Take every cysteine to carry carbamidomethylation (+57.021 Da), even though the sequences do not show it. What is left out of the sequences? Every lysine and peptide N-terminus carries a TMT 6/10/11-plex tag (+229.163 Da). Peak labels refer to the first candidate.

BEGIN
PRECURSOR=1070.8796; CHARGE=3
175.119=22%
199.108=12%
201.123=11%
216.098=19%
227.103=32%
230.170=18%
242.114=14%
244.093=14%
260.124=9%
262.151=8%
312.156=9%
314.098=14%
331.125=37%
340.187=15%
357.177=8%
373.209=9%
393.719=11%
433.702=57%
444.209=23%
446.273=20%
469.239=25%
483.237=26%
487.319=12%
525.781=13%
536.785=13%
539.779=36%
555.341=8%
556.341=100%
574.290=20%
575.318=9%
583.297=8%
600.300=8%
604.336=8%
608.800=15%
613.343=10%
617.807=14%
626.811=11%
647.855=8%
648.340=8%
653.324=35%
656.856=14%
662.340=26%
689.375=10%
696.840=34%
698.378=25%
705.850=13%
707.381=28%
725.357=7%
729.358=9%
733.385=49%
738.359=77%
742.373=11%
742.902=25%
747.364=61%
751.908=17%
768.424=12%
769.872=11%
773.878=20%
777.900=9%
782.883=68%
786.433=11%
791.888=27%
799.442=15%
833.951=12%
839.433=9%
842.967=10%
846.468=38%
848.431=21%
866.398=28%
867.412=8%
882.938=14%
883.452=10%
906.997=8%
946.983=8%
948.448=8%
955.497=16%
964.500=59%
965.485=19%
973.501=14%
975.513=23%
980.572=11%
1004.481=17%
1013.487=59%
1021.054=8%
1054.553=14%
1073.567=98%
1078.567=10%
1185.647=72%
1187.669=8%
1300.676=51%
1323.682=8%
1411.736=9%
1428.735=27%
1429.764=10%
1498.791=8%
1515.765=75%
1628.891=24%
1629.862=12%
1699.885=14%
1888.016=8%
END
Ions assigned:
  556.34 b3-H3PO4
  1515.77 y14
  1185.65 y11
  782.88 b13-H2O++
  747.36 b12-H2O++
  964.50 b17-H3PO4++
  1013.49 b17++
  433.70 b5++
  1300.68 y12
  733.39 y7
  846.47 y8
  331.13 int(SQD)
  539.78 b7++
  653.32 b10-H2O++
  696.84 b11-H2O++
  227.10 int(PE)
  707.38 b12-H3PO4++
  866.40 b5
  791.89 b13++
  1428.74 y13
  483.24 b6++
  742.90 b13-H3PO4++
  975.51 y9
  444.21 int(LSQD)
  175.12 y1
  848.43 b14++
  574.29 b8-H2O++
  446.27 y4
  216.10 int(SQ)
  230.17 tag ion
  1004.48 b17-H2O++
  340.19 int(IPE)
  799.44 b14-H3PO4++
  1054.55 y10-H2O
  1699.89 y16
  882.94 b15-H2O++
  656.86 b11-H3PO4++
  242.11 int(AST-H2O)
  244.09 int(QD)
  617.81 b9-H2O++
  705.85 b11++
  536.79 y10++
  487.32 b2
  768.42 b5-H3PO4
  199.11 int(PE-CO)
  626.81 b9++
  980.57 b7-H3PO4
  201.12 int(IS)
  613.34 b10-H3PO4++
  575.32 y5
  312.16 int(PDV)
  373.21 int(STAL)
  839.43 b14-H2O++
  260.12 int(AST)
  262.15 y2
  948.45 b6-NH3
  357.18 int(QDI)
  583.30 b8++
Proposed sequence: TRS[+79.9663]PDVISSASTALSQDIPEIASEALSR 0.95
PTMs: phosphorylation on S3
Explained intensity: 70%
Protein match: Enhancer of mRNA-decapping protein 4 (Edc4, Q3ZAV8)
Taxon: Rattus norvegicus
Precursor neutral mass: 3209.617 Da
Order taken from the database: T1-R2, S3-D5, A10-S11, A22-S23, A25-L26

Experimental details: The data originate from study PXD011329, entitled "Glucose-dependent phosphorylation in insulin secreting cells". The material is from Rattus norvegicus. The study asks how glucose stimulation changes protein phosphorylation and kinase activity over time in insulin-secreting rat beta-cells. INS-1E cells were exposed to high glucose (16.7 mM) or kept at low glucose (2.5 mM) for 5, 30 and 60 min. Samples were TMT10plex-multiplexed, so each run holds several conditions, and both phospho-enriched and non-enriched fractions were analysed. Experimental condition: strain: INS-1E; material: cell lysate; medium: Krebs-Ringer bicarbonate HEPES buffer; extract: TiO2 phosphopeptide-enriched; multiplexed conditions: high glucose 16.7 mM and low glucose 2.5 mM at 5, 30 and 60 min. Digested with trypsin. For these measurements the instrument was LTQ Orbitrap Elite.